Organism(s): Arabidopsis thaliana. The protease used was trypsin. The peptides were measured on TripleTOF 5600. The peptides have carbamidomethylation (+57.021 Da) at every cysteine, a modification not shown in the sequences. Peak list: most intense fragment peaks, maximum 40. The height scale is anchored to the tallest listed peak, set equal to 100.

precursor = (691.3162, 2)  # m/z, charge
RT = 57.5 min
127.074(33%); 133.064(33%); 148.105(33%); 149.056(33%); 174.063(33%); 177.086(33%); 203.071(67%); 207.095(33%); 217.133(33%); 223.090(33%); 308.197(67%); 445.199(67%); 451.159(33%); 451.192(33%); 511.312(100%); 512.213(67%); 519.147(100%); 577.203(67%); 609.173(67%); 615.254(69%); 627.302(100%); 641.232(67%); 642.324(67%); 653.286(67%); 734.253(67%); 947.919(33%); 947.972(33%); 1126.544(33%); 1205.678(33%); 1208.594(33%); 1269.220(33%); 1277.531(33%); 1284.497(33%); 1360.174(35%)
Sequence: no confident match